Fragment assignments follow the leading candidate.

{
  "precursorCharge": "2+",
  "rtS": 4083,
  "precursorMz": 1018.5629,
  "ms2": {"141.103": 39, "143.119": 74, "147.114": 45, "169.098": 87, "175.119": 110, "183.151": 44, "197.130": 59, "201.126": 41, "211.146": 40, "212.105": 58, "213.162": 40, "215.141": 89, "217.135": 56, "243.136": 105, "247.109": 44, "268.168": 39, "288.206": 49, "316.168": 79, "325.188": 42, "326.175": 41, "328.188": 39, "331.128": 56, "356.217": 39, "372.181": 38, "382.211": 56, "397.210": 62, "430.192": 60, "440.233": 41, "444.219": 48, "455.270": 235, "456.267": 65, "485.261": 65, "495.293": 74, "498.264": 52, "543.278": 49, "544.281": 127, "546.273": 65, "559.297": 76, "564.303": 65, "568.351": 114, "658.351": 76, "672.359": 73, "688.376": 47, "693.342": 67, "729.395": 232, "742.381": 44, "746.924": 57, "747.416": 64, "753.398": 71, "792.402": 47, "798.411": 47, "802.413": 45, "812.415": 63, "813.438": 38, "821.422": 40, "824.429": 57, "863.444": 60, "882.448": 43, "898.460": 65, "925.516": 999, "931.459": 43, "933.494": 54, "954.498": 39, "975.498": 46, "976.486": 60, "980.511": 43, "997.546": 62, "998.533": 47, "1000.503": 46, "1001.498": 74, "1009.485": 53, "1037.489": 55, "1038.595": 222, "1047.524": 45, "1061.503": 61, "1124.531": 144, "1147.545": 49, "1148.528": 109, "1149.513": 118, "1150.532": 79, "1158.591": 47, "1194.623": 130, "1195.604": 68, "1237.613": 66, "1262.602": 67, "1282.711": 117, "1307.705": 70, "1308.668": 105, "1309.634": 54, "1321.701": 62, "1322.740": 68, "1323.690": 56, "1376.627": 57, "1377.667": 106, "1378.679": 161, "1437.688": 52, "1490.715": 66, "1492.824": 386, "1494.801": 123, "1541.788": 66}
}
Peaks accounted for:
mz,ion
147.11,y_1
753.40,y_7
824.43,y_8
1194.62,y_12
1307.71,y_13
1541.79,y_15
933.49,y_18^2
268.17,b_2
382.21,b_3
495.29,b_4
658.35,b_5
729.40,b_6
1195.60,b_11-17
1323.69,b_13-17
143.12,a_1
Suggested sequence: (+57.02)-IPNIYAIGDVVAGPMLAHK
Probability: 40%

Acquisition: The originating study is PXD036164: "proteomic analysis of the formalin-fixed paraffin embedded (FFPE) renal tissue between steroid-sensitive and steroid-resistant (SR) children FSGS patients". The analysed material came from Homo sapiens. Recorded for this sample: material: kidney biopsy, formalin-fixed paraffin-embedded; clinical group: focal segmental glomerulosclerosis (children). The proteins underwent trypsin digestion. Mass spectrometer Q Exactive HF, fragmentation HCD.